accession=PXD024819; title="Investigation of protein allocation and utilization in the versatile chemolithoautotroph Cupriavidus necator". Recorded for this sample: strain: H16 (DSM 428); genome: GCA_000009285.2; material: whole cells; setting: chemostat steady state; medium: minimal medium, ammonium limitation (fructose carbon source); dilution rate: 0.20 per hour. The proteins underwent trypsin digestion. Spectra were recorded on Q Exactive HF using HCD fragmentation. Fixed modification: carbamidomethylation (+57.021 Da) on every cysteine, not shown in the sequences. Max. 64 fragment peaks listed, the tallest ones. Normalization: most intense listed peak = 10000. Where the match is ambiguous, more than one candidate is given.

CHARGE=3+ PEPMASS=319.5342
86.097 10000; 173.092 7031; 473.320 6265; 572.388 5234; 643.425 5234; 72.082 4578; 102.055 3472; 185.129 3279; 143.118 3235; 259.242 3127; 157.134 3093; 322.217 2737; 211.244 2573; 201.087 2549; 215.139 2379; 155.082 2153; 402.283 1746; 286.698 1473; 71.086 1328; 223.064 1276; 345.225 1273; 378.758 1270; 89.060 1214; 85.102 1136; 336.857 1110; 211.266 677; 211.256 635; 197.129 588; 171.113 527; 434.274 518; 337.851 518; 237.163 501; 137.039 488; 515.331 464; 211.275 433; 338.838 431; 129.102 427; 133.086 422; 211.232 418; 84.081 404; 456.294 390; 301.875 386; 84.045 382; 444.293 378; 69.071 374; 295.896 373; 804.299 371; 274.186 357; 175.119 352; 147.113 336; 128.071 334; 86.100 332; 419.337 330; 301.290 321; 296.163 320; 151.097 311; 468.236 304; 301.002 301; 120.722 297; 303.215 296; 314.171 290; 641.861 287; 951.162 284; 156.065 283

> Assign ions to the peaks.
72.082 → imm(V)
84.045 → imm(E-H2O)
84.081 → imm(K-NH3)
86.097 → imm(L/I)
102.055 → imm(E)
129.102 → y1-H2O
143.118 → int. AV-CO
147.113 → y1
157.134 → int. IA-CO
171.113 → int. AV
173.092 → a2
185.129 → int. IA
201.087 → b2
237.163 → y4^2
286.698 → y5^2
296.163 → b3-H2O
303.215 → y2
314.171 → b3
322.217 → y6^2
378.758 → y7^2
402.283 → y3
434.274 → y8-H2O^2
456.294 → y4-NH3
473.320 → y4
572.388 → y5
643.425 → y6

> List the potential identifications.
AEIAVAVRK
Est. probability: 99%

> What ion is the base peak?
Peak m/z 86.097 -> imm(L/I): the immonium ion of leucine or isoleucine.

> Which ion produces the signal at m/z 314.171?
You are looking at b3 at m/z 314.171, which corresponds to the first 3 residues (AEI), charge 1+.